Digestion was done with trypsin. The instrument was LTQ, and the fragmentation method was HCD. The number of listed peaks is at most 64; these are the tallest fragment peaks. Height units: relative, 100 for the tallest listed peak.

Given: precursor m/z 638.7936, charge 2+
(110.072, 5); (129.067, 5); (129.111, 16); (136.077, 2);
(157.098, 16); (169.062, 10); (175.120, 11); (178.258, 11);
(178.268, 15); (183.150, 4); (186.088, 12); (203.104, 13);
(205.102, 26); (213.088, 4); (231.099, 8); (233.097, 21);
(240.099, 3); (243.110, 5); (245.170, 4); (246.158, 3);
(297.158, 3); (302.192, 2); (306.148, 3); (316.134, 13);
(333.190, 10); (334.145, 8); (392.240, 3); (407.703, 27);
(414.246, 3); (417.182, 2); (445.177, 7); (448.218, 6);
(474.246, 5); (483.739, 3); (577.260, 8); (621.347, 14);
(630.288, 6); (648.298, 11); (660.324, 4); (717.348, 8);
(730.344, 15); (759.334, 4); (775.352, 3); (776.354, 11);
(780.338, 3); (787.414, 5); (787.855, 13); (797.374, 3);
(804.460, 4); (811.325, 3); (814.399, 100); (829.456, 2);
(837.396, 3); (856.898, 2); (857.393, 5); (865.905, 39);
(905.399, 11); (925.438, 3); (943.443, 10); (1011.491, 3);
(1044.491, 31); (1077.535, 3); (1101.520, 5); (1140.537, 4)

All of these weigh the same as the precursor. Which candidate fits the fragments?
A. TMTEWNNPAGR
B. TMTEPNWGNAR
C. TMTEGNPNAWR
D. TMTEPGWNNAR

Answer: D

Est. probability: 0.99
Ion assignments: 175.120 [y1] | 203.104 [int TE-CO] | 205.102 [a2] | 213.088 [int TE-H2O] | 231.099 [int TE] | 233.097 [b2] | 246.158 [y2] | 306.148 [a3] | 316.134 [b3-H2O] | 334.145 [b3] | 407.703 [y7 2+] | 445.177 [b4-H2O] | 474.246 [y4] | 660.324 [y5] | 717.348 [y6] | 797.374 [y7-NH3] | 814.399 [y7] | 925.438 [y8-H2O] | 943.443 [y8] | 1044.491 [y9]
Further peaks fit a co-eluting peptide: GQGVDSRDPVEQAEDSAR (3+), giving 186.088 [b2] | 243.110 [b3] | 333.190 [y3] | 448.218 [y4] | 577.260 [y5] | 648.298 [y6] | 776.354 [y7] | 905.399 [y8] | 1011.491 [b10] | 1101.520 [y10] | 1140.537 [b11]